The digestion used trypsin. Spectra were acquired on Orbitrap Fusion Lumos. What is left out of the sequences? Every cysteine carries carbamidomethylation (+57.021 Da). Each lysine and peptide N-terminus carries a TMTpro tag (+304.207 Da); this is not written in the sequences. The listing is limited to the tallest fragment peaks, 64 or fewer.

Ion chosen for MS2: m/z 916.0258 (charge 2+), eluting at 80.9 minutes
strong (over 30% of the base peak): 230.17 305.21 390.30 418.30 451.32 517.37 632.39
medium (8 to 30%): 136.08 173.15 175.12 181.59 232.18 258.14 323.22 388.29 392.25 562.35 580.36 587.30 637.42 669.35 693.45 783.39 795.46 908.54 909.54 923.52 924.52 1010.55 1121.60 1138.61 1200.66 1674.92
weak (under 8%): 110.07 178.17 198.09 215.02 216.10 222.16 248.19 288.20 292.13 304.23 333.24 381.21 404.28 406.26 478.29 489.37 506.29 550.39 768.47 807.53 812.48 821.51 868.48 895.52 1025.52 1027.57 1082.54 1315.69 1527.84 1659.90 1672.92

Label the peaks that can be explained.
y(1) +K = 451.32, y(2) +E = 580.36, y(3) +L = 693.45, y(4) +Q = 821.51, y(5) +S = 908.54, b(1) +L = 418.30, b(2) +V = 517.37, b(3) +D = 632.39, b(4) +Y = 795.46, b(5) +Q = 923.52, b(6) +S = 1010.55, b(7) +Q = 1138.61, y(2)-18 = 562.35, a(1) = 390.30, a(2) = 489.37, a(5) = 895.52, internal QS-18 = 198.09, internal QS = 216.10, internal YQ = 292.13, imm Y = 136.08, intact tag = 305.21, y(5) iso1 = 909.54

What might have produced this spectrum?
  LVDYQSQLEK [0.99]

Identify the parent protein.
Utrophin (Utrn, E9Q6R7), residues 1099 to 1108.

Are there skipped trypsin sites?
No.

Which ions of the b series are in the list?
b1, b2, b3, b4, b5, b6 and b7.

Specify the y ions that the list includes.
y1, y2, y3, y4 and y5.